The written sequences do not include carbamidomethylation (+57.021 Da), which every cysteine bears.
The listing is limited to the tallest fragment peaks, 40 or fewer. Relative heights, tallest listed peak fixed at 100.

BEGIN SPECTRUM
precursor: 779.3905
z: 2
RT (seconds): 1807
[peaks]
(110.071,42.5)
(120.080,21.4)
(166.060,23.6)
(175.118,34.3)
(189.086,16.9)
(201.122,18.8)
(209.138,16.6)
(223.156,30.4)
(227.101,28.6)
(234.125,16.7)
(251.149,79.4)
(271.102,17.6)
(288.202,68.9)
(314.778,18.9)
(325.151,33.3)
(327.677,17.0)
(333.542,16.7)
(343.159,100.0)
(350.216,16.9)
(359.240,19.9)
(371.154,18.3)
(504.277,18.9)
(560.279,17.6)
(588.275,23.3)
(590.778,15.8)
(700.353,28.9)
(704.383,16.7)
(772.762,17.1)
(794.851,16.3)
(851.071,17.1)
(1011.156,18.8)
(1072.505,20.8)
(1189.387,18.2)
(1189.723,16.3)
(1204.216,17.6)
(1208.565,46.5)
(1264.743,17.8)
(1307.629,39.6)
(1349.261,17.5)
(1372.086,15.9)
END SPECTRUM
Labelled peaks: y1 +R at 175.12; y2 +L at 288.20; y3 +A at 359.24; y12 at 1208.57; y13 +V at 1307.63; b2 +LH at 251.15; b3 +V at 350.22; a2 at 223.16; imm(H) at 110.07
First choice: LHVGNYNGTAGDALR
Confidence: fairly confident, 90%
Modifications: none | Formula: C66H104N22O22 | Theoretical neutral mass: 1556.7696 Da | Precursor error: -2.0 ppm | Share of listed intensity explained: 36% | Backbone bonds with an ion: 5 of 14 | Observed mass: 1556.766 Da | Residues whose order the peaks leave open: L1-H2, G4-D12

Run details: Recorded for this sample: run type: standard. The data were collected using HCD fragmentation. Sample: chemically synthesised peptides.